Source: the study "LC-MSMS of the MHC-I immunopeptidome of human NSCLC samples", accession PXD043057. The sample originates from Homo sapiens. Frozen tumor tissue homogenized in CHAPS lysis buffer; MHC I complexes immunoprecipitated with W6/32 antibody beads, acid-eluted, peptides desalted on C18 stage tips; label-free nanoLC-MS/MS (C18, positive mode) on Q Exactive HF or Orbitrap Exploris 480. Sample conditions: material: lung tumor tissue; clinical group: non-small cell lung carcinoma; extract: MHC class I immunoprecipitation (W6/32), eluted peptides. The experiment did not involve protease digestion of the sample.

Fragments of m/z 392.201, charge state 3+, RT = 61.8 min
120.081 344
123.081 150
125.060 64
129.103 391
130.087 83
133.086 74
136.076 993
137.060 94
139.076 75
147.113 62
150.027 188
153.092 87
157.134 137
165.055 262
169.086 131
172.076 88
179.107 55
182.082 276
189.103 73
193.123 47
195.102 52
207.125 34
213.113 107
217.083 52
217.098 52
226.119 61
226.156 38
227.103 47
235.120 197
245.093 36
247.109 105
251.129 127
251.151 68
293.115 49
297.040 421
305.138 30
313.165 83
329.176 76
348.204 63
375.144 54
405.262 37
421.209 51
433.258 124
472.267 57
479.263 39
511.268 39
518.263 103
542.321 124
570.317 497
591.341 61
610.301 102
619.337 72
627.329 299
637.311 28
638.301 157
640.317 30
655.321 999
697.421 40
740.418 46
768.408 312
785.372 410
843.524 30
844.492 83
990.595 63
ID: KEYPHLPQY
Certainty: 99%
Molecular formula: C56H79N13O15; Calculated mass: 1173.5819 Da; Matched intensity: 38%; Backbone bonds with an ion: 5 of 8; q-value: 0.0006; Organism: Homo sapiens; Neutral mass: 1173.581 Da; Order not shown by the fragments: K1-Y3, P7-Q8
Fragment annotation:
136.076 → immonium Y
182.082 → y1
293.115 → y2-NH3
329.176 → y5²⁺
348.204 → internal PHL
421.209 → b3
511.268 → internal YPHL
518.263 → b4
627.329 → a5
637.311 → b5-H2O
638.301 → b5-NH3
640.317 → y5-NH3
655.321 → b5
768.408 → b6